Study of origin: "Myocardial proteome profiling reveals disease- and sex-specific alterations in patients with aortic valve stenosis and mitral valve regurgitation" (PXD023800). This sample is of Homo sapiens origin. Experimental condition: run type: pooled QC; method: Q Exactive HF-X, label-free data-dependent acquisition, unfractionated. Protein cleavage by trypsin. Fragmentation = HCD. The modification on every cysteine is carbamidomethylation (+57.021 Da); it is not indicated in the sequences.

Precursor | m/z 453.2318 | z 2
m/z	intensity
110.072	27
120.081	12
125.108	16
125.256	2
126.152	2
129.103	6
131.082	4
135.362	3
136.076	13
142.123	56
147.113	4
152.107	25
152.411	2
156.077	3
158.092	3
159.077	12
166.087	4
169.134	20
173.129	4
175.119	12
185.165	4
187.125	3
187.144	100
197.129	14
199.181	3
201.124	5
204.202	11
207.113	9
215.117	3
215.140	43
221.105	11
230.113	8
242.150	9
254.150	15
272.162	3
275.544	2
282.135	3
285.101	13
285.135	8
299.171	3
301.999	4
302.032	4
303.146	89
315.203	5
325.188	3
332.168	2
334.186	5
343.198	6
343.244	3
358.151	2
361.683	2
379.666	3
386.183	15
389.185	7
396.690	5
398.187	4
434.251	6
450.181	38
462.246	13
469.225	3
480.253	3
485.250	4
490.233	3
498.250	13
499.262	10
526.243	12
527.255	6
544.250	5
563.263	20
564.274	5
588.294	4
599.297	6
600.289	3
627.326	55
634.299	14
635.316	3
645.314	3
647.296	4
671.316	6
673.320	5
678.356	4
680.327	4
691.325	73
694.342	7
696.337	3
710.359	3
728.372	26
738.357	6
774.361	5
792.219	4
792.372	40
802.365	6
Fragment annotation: 175.12 y1 +R, 450.18 y3 +CD, 563.26 y4 +L, 282.14 y4²⁺, 634.30 y5 +A, 691.33 y6 +G, 792.37 y7 +T, 396.69 y7²⁺, 215.14 b2 +LT, 272.16 b3 +G, 343.20 b4 +A, 158.09 y1-NH3, 673.32 y6-H2O, 774.36 y7-H2O, 197.13 b2-H2O, 254.15 b3-H2O, 325.19 b4-H2O, 187.14 a2, 315.20 a4, 230.11 int(TGA), 242.15 int(GAL)
Peptide: LTGALCDR
Conf.: uncertain
Also possible: LTGLACDR (outside chance)
Two adjacent residues could be the other way round.
Observed mass: 904.449 Da